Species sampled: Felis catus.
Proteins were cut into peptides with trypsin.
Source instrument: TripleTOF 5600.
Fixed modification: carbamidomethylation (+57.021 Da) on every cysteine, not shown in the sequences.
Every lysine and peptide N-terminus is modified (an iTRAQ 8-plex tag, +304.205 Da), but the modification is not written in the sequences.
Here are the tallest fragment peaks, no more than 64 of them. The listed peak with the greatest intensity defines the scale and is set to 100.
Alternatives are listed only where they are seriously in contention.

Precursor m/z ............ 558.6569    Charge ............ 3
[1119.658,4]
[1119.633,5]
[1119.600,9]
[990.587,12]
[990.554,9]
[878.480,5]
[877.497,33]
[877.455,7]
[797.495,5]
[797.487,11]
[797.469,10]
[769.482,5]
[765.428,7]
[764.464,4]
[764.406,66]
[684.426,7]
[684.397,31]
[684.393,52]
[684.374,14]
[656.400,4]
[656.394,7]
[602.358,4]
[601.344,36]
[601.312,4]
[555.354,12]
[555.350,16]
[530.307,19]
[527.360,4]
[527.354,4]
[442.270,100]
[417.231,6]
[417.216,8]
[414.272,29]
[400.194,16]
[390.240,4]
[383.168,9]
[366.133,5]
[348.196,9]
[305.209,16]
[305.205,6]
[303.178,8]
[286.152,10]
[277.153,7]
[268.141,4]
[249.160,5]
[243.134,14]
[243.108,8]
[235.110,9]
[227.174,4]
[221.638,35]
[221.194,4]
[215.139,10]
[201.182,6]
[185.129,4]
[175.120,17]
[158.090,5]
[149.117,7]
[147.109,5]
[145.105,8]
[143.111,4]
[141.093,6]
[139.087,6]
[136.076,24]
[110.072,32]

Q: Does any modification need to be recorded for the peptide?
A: No modification to report.

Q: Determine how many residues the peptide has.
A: The peptide is 11 residues long.

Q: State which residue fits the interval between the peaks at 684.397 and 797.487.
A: The distance between the peaks is 113.090, which fits the residue mass of leucine or isoleucine (L/I), 113.084.

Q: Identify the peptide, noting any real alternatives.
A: HLEIIYAINQR
Assignment confidence: almost certain, 99%

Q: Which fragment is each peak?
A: 110.072 = imm. H, 136.076 = imm. Y, 158.090 = y1-NH3+, 175.120 = y1+, 185.129 = int(AI), 215.139 = int(LE-CO), 221.638 = b1++, 227.174 = int(II), 235.110 = int(YA), 243.108 = int(NQ), 243.134 = int(LE), 249.160 = int(IY-CO), 277.153 = int(IY), 286.152 = y2-NH3+, 303.178 = y2+, 390.240 = b4-H2O++, 400.194 = y3-NH3+, 414.272 = a1+, 417.216 = y3+, 442.270 = b1+, 527.360 = a2+, 530.307 = y4+, 555.354 = b2+, 601.344 = y5+, 656.400 = a3+, 684.397 = b3+, 764.406 = y6+, 797.487 = b4+, 877.497 = y7+, 990.587 = y8+, 1119.600 = y9+

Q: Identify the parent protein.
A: Alpha-1,4 glucan phosphorylase (PYGL, A0ABI7VWS2), residues 430 to 440.